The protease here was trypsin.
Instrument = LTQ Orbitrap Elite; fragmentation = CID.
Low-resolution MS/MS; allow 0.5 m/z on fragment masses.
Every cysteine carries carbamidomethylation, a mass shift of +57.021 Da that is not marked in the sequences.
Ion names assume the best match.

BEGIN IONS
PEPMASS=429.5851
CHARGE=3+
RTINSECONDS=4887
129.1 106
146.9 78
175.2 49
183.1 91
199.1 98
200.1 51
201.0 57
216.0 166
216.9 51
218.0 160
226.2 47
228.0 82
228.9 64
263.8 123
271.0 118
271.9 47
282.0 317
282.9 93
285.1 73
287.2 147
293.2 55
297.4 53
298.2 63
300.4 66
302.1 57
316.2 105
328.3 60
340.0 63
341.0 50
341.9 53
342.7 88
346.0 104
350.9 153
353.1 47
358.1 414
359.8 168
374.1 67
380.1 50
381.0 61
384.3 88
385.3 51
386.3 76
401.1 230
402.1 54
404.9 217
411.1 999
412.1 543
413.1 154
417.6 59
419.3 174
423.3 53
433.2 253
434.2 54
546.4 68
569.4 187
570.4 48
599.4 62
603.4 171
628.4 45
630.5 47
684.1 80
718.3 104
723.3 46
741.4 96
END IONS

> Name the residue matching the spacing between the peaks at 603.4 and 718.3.
Gap of 114.9 observed, consistent with residue mass 115.0 for aspartate (D).

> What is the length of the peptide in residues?
12 residues.

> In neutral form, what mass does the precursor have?
The m/z less the proton mass (1.00728), all multiplied by 3, is 1285.733 Da.

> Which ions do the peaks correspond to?
y2	218.0
y3	346.0
y4	433.2
y5	546.4
y6	603.4
y7	718.3
y7^2+	359.8
b2	228.0
b5	569.4
b6^2+	342.7
b7	741.4
y1-H2O	129.1
y7-H2O^2+	350.9
y4 isotope	434.2
b5 isotope	570.4

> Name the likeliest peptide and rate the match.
{"VKDLLDGLSQAK": "99%"}

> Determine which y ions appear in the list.
y2, y3, y4, y5, y6 and y7.

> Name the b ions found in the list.
b2, b5, b6 and b7.